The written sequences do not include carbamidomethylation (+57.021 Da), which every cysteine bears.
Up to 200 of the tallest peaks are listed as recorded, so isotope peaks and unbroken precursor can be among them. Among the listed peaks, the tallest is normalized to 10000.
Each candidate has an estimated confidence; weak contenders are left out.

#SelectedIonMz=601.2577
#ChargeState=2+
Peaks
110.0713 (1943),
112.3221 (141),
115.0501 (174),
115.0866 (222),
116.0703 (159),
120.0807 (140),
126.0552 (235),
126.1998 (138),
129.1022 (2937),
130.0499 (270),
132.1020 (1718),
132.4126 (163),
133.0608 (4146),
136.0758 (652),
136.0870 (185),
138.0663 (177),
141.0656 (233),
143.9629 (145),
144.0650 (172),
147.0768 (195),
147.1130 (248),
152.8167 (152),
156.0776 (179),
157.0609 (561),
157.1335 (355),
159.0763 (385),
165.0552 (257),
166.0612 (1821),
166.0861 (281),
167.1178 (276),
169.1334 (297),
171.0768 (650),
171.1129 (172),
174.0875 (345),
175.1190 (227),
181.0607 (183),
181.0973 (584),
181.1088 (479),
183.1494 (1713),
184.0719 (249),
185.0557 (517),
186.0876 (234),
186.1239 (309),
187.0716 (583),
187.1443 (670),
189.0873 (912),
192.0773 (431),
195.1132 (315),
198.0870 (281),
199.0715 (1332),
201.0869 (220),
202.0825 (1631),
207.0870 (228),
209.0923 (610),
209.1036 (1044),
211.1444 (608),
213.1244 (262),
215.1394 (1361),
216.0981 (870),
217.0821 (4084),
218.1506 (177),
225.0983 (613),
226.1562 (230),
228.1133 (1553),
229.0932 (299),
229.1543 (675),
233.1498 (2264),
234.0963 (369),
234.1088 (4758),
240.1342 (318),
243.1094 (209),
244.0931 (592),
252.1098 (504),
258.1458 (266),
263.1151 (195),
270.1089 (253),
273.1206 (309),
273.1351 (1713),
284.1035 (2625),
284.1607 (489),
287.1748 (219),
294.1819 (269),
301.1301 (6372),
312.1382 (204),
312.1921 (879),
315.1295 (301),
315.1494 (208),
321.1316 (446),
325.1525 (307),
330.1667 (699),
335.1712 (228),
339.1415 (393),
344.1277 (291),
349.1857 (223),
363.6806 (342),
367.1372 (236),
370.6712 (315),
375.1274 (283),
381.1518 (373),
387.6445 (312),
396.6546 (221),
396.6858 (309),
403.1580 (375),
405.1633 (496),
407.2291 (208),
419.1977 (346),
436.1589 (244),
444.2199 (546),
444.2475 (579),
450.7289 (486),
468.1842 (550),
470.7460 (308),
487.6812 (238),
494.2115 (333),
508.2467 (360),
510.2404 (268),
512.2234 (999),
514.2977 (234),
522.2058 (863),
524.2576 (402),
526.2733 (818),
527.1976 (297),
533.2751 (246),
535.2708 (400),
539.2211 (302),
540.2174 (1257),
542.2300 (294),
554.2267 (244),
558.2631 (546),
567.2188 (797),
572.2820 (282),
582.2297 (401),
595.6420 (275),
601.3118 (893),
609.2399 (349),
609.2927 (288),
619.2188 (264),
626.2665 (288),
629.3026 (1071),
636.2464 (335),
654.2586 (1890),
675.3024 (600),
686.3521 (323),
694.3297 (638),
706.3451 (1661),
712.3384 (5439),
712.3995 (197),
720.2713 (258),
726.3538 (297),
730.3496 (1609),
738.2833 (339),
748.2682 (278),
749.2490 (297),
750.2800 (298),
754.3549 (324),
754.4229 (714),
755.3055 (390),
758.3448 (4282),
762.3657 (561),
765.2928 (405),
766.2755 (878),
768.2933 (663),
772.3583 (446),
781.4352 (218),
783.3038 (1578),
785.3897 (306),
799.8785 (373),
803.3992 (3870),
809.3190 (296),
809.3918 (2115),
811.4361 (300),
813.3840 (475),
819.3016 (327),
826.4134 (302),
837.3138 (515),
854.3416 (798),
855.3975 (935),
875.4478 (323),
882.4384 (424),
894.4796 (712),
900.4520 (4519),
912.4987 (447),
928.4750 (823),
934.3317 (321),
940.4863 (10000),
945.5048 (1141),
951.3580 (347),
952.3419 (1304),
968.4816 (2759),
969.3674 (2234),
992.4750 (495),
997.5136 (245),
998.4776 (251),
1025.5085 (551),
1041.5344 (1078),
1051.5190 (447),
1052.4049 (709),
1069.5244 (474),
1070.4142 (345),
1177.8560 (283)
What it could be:
1) SNNSHNEADTL: 99%
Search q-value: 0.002
Source protein: Expressed conserved protein (spsp-1, Q19138)
Residues: 6-16
Measured neutral mass: 1200.501 Da
Termini: one end was not made by the enzyme
Order not fixed by the main ion series: S1-N2, N3-S4
Peak annotations:
ion	m/z
y1	132.1020
y2	233.1498
b2	202.0825
b4	403.1580
b5	540.2174
b6	654.2586
b7	783.3038
b8	854.3416
b9	969.3674
b10	1070.4142
y2-H2O	215.1394
y3-H2O	330.1667
b2-H2O	184.0719
b2-NH3	185.0557
b5-H2O	522.2058
b6-H2O	636.2464
b7-H2O	765.2928
b7-NH3	766.2755
b8-NH3	837.3138
b9-H2O	951.3580
b9-NH3	952.3419
b10-H2O	1052.4049
b10-NH3++	527.1976
a2	174.0875
a5	512.2234
a6	626.2665
a7	755.3055
imm(H)	110.0713

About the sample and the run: Source organism: Caenorhabditis elegans. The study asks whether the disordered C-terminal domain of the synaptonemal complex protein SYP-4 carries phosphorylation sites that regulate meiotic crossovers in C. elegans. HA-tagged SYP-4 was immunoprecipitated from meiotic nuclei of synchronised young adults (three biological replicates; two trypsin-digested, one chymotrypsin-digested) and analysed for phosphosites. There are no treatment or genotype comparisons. Sample details: strain: syp-4::ha(ie29); gfp::cosa-1(meIs8); genotype: HA-tagged SYP-4, GFP-tagged COSA-1; material: meiotic nuclei from germline; time: young adult (48 hours after L1); medium: peptone-enriched nematode growth medium with E. coli OP50; treatment: bait: anti-HA antibody (SYP-4::HA); extract: anti-HA immunoprecipitation, in-gel digestion. The digest was prepared with chymotrypsin.